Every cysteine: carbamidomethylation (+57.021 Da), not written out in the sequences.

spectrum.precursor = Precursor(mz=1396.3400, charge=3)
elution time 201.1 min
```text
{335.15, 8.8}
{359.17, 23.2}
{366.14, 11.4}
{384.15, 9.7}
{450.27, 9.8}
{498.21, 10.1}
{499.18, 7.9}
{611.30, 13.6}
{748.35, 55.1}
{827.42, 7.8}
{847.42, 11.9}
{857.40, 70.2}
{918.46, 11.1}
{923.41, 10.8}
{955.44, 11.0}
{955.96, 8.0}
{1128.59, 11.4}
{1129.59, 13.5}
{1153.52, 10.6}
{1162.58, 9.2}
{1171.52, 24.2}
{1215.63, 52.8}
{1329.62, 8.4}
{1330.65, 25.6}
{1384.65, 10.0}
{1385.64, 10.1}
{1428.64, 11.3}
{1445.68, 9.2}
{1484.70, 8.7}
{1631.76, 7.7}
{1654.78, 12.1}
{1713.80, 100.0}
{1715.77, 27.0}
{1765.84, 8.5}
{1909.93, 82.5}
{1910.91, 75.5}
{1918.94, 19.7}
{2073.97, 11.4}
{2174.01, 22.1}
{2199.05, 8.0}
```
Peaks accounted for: 335.15 [y2]; 498.21 [y3]; 611.30 [y4]; 748.35 [y5]; 847.42 [y6]; 918.46 [y7]; 1128.59 [y9]; 1215.63 [y10]; 1330.65 [y11]; 1445.68 [y12]; 1713.80 [y15]; 857.40 [y15²⁺]; 1909.93 [y17]; 2174.01 [y19]; 1765.84 [y31²⁺]; 359.17 [b3]; 1428.64 [y12-NH3]; 499.18 [PGNDD internal]
Hits:
* MNIPTVGIVDTNCNPCLITYPVPGNDDSPLAVHLYCR via the M+1 peak: 85%
Cleavages seen: 15 of 36
Precursor neutral mass: 4185.998 Da (M+1 peak)

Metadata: In terms of species, the sample is from Homo sapiens. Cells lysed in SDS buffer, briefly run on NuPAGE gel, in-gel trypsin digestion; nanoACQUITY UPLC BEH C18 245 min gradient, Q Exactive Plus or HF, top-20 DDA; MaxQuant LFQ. Sample conditions: strain: OVISE; material: cultured cells; genotype: ARID1A mutant with tet-inducible wild-type ARID1A; treatment: vehicle (DMSO); time: 96 h; medium: RPMI 1640 with 10% fetal calf serum. Proteolytic enzyme: trypsin. The data were collected using HCD fragmentation.